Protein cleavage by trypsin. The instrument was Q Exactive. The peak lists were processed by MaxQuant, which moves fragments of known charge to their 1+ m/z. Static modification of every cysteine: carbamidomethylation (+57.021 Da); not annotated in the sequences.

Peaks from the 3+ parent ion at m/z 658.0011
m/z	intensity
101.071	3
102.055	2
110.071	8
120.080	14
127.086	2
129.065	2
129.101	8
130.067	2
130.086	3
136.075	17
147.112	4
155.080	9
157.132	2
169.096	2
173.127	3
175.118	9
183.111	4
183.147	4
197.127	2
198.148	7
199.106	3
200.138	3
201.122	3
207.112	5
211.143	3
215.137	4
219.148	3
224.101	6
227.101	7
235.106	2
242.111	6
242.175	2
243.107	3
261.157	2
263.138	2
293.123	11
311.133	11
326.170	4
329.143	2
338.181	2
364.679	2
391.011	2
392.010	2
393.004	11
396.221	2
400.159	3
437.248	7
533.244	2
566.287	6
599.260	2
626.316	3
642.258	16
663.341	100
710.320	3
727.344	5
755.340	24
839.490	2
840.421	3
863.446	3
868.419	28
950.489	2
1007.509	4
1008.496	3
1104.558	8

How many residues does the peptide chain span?
Its length is 17 residues.

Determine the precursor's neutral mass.
It is 1970.981 Da, since (m/z − 1.00728) × 3 gives that value.

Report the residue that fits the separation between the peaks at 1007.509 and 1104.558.
Gap of 97.049 observed, consistent with residue mass 97.053 for proline (P).

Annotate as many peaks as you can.
175.118 is y(1) | 338.181 is y(2) | 437.248 is y(3) | 566.287 is y(4) | 663.341 is y(5) | 863.446 is y(7) | 950.489 is y(8) | 1007.509 is y(9) | 1104.558 is y(10) | 243.107 is b(2) | 642.258 is b(5) | 755.340 is b(6) | 868.419 is b(7) | 727.344 is a(6) | 127.086 is int(PG-CO) | 155.080 is int(PG) | 173.127 is int(SI-CO) | 183.111 is int(SI-H2O) | 183.147 is int(IP-CO) | 199.106 is int(PE-CO) | 201.122 is int(SI) | 211.143 is int(IP) | 224.101 is int(PGS-H2O) | 227.101 is int(PE) | 242.111 is int(PGS) | 263.138 is int(VY) | 326.170 is int(PEV) | 329.143 is int(PGSS) | 400.159 is int(FHD) | 101.071 is immonium Q | 102.055 is immonium E | 110.071 is immonium H | 120.080 is immonium F | 136.075 is immonium Y

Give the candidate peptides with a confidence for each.
NQFHDIIPGSSIPEVYR
Posterior probability: 99%

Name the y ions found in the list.
y1, y2, y3, y4, y5, y7, y8, y9 and y10.

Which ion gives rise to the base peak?
What appears at m/z 663.341 is y(5), namely the last 5 residues (PEVYR), charge 1+.

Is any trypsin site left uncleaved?
No site was missed.

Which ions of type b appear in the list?
b2, b5, b6 and b7.